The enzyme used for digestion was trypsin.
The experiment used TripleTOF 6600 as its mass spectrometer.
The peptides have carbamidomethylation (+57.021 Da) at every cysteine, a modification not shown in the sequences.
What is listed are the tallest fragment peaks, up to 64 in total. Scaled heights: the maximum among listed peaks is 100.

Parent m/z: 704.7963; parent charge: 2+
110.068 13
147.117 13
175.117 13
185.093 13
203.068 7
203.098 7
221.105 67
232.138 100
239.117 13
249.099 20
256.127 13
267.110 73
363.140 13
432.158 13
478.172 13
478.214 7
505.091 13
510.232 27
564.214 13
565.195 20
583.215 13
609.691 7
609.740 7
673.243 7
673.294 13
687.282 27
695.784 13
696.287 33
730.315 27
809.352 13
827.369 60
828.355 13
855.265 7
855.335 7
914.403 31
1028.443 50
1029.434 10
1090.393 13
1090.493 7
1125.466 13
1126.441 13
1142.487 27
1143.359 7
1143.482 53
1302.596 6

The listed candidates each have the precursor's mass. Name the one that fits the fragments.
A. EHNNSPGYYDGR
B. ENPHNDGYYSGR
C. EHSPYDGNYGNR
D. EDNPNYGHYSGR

Answer: A
Ion matches (b and y): 10 for A, 3 for B, 3 for C and 2 for D.

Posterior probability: 0.99
Assigned peaks:
  175.117 y1+
  185.093 int SP
  232.138 y2+
  239.117 a2+
  249.099 b2-H2O+
  267.110 b2+
  363.140 b3-H2O+
  478.172 b4-NH3+
  510.232 y4+
  564.214 b5-H2O+
  565.195 b5-NH3+
  673.294 y5+
  696.287 parent-NH3++
  730.315 y6+
  809.352 y7-H2O+
  827.369 y7+
  914.403 y8+
  1028.443 y9+
  1125.466 y10-NH3+
  1142.487 y10+